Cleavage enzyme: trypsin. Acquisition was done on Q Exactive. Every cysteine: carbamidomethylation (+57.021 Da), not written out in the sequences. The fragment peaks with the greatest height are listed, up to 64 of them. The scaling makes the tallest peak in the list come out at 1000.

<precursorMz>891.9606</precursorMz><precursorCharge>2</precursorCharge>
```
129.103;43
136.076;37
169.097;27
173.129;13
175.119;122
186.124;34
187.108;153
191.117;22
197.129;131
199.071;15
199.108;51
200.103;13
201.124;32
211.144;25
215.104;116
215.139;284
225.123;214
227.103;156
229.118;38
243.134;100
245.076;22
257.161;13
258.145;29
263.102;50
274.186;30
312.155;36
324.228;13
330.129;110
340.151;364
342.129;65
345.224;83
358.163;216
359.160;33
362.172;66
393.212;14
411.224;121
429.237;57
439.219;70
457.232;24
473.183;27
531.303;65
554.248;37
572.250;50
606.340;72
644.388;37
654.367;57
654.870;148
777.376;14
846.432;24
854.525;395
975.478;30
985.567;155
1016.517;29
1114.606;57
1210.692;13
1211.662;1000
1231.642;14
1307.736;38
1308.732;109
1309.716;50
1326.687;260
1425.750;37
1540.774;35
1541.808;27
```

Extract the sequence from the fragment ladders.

The precursor has m/z 891.9606 and charge 2+, which gives a neutral mass of 1781.907 Da.

Series: y; read from: C-terminus; start: water plus a proton (19.018):
y1 175.119: +156.101 = R
y2 274.186: +99.067 = V
y3 345.224: +71.038 = A
y4 531.303: +186.079 = W
y5 644.388: +113.085 = L/I
y7 854.525: +210.137 = a gap that may be L/I + P (this step gives no order)
y8 985.567: +131.042 = M
y9 1114.606: +129.039 = E
y10 1211.662: +97.056 = P
y11 1326.687: +115.025 = D
y12 1425.750: +99.063 = V
y13 1540.774: +115.024 = D
Mass difference, last y ion to MH+: 242.14 = a gap that may be E + L/I, or K + N (this step gives no order)

The b ions, taken from the N-terminus, build up from a proton (1.007):
b2 243.134: +242.127 = a gap that may be E + L/I, or K + N (this step gives no order)
b3 358.163: +115.029 = D
b4 457.232: +99.069 = V
b5 572.250: +115.018 = D

Together the steps give <gap 242.127>DVDPEM<gap 210.137>LWAVR, with each open stretch written as its mass. Leu and Ile weigh the same, so both are written L.

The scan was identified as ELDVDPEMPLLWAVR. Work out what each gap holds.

242.127 Da is EL, whose residues add up to 242.127.
210.137 Da is PL, whose residues add up to 210.137.
Its calculated mass is 1781.902 Da, and the precursor gives 1781.907.

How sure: secure, 99%
Annotation: 175.119 is y1; 274.186 is y2; 345.224 is y3; 531.303 is y4; 644.388 is y5; 854.525 is y7; 985.567 is y8; 1114.606 is y9; 1211.662 is y10; 606.340 is y10 2+; 1326.687 is y11; 1425.750 is y12; 1540.774 is y13; 243.134 is b2; 358.163 is b3; 457.232 is b4; 572.250 is b5; 257.161 is y2-NH3; 225.123 is b2-H2O; 340.151 is b3-H2O; 439.219 is b4-H2O; 554.248 is b5-H2O; 215.139 is a2; 429.237 is a4; 187.108 is int DV-CO; 199.108 is int PE-CO; 201.124 is int LD-CO; 211.144 is int PL; 215.104 is int DV; 227.103 is int PE; 229.118 is int LD; 312.155 is int VDP; 324.228 is int PLL; 330.129 is int DVD; 342.129 is int DPE